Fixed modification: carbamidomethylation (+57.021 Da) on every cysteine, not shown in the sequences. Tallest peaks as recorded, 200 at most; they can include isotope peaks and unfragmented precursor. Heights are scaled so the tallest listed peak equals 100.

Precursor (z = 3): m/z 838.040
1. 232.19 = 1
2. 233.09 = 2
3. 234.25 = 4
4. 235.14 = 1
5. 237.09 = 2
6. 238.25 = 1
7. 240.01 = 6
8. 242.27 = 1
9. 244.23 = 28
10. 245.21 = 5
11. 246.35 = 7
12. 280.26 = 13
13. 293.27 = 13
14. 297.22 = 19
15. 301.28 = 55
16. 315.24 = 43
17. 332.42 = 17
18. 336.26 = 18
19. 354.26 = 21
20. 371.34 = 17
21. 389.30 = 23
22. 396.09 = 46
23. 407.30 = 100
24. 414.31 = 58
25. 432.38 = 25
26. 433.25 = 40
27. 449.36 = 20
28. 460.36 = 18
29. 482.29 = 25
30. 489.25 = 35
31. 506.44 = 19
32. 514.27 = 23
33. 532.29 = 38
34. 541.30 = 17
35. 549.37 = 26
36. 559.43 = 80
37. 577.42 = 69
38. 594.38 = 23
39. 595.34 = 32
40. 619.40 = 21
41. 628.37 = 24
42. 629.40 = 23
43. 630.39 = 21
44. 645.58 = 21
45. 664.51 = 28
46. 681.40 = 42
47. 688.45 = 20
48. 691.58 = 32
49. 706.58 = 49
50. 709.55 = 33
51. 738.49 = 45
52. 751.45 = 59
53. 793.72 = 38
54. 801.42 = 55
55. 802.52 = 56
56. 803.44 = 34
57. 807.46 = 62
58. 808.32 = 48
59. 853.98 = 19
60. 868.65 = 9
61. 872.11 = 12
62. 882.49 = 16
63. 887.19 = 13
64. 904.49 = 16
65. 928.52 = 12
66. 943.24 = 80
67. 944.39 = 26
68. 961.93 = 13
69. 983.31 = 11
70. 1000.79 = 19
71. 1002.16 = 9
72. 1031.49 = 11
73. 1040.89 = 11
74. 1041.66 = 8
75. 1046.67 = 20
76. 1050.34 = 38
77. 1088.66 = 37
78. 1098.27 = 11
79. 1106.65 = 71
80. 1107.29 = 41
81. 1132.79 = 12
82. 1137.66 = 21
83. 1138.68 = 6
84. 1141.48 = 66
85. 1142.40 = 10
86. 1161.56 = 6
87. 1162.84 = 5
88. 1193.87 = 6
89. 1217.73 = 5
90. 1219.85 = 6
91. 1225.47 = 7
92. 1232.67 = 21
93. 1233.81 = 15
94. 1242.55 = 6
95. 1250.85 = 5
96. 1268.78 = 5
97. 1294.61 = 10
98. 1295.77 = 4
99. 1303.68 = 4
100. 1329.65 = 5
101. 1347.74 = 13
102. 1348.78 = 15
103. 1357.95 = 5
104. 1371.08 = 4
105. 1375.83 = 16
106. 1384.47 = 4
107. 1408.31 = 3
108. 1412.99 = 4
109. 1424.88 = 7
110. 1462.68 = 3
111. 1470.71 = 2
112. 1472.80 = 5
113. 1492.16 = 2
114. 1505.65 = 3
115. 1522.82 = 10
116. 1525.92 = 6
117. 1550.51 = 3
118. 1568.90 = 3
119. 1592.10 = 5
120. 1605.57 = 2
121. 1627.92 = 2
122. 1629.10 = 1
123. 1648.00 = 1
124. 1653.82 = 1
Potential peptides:
1) YHLVDKEHDSAEGSHTSGQSN[Deamidated]GR, toss-up, 60%
2) YHLVDKEHDSAEGSHTSGQ[Deamidated]SNGR, toss-up, 40%
Organism: Homo sapiens
Peak annotations for the first candidate: b2 at 301.28; b3 at 414.31; y6 at 619.40; b5 at 628.37; y14++ or y7-H2O at 688.45; y7 at 706.58; b6-H2O or y21+++ at 738.49; y8 at 807.46; y18++ at 943.24; y19++ at 1000.79; y10 at 1031.49; y20++ at 1050.34; y11 at 1088.66; y21++ at 1106.65; b9 at 1137.66; b9 isotope at 1138.68; b21++ at 1141.48; y12 at 1217.73; b11 at 1295.77; y14 at 1375.83; b12 at 1424.88; y15-H2O at 1472.80; b14 at 1568.90

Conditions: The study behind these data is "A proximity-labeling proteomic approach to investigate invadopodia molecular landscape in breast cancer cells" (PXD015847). The origin of the sample is Homo sapiens. BioID proximity biotinylation was used to map the in-cell neighbours of the invadopodia protein Tks5 in MDA-MB-231 breast cancer cells seeded on gelatin. Biotinylated proteins captured from cells expressing full-length Tks5-BirA*, PX-domain-deleted Tks5-BirA* (short form, not localized to invadopodia) or BirA* alone were compared by label-free quantification, with biological duplicates each injected three times. Proteolytic enzyme: trypsin. These spectra were measured on LTQ Orbitrap Velos. The fragment scans are low resolution (about ±0.5 m/z).